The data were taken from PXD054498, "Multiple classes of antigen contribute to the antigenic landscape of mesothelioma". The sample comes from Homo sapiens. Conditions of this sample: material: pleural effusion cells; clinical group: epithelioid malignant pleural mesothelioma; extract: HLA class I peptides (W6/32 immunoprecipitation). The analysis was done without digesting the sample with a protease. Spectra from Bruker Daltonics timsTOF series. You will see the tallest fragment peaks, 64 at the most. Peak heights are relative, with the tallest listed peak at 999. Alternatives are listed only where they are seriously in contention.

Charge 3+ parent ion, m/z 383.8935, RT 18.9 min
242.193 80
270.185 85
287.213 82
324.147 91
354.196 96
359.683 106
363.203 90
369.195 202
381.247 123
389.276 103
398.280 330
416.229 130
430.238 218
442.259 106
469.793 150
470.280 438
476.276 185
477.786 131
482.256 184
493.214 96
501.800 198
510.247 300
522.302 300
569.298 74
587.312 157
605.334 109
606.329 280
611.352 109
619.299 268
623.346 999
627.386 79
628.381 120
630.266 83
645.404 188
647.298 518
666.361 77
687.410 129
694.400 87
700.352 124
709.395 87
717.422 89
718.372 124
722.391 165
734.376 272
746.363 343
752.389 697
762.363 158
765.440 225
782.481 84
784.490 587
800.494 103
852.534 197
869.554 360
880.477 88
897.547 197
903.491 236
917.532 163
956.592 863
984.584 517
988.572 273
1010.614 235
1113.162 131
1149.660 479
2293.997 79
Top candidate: RLKETRISF, probability 99%
PTMs: none
Monoisotopic mass: 1148.6666 Da
Backbone bonds with an ion: 7 of 8
Protein match: Protein ELYS (AHCTF1, Q8WYP5)
Organism: Homo sapiens
Observed mass: 1148.659 Da
Residues the ladder does not order: R1-L2
Assignments:
242.193 80 a2
270.185 85 b2
287.213 82 ?
324.147 91 ?
354.196 96 ?
359.683 106 ?
363.203 90 ?
369.195 202 ?
381.247 123 b3-17
389.276 103 ?
398.280 330 b3
416.229 130 ?
430.238 218 ?
442.259 106 ?
469.793 150 ?
470.280 438 ?
476.276 185 ?
477.786 131 ?
482.256 184 ?
493.214 96 ?
501.800 198 ?
510.247 300 ?
522.302 300 y4
569.298 74 ?
587.312 157 ?
605.334 109 y5-18
606.329 280 y5-17
611.352 109 b5-17
619.299 268 ?
623.346 999 y5
627.386 79 ?
628.381 120 b5
630.266 83 ?
645.404 188 ?
647.298 518 ?
666.361 77 ?
687.410 129 ?
694.400 87 ?
700.352 124 ?
709.395 87 ?
717.422 89 ?
718.372 124 ?
722.391 165 ?
734.376 272 y6-18
746.363 343 ?
752.389 697 y6
762.363 158 ?
765.440 225 ?
782.481 84 ?
784.490 587 b6
800.494 103 ?
852.534 197 ?
869.554 360 a7
880.477 88 y7
897.547 197 b7
903.491 236 ?
917.532 163 ?
956.592 863 a8
984.584 517 b8
988.572 273 ?
1010.614 235 ?
1113.162 131 ?
1149.660 479 precursor
2293.997 79 ?